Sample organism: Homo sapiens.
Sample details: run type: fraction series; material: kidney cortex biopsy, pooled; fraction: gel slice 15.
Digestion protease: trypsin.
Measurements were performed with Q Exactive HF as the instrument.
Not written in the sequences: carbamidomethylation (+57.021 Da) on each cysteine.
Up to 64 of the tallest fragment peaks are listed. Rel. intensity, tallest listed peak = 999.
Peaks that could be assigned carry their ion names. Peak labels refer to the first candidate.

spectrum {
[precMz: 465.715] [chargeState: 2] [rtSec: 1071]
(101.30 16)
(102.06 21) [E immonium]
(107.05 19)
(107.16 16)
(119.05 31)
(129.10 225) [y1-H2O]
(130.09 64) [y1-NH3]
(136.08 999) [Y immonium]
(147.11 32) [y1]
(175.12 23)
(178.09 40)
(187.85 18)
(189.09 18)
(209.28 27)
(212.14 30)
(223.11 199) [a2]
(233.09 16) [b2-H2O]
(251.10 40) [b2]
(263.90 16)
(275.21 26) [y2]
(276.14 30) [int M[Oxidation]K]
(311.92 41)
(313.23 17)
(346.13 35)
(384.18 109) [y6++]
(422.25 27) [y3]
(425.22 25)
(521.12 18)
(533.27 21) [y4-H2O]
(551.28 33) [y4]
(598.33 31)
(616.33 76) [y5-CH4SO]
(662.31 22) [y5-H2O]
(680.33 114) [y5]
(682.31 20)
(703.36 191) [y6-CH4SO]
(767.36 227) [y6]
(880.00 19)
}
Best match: YSEEM[Oxidation]KK - 99%
Modified residues: oxidation on M5
Chemical formula: C39H63N9O15S
Share of listed intensity explained: 84%
Bond coverage: 6 of 6
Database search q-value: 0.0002
Protein: Transcriptional activator protein Pur-alpha (PURA, Q00577)
Protein positions: 274-280
Measured neutral mass: 929.415 Da
Order taken from the database: none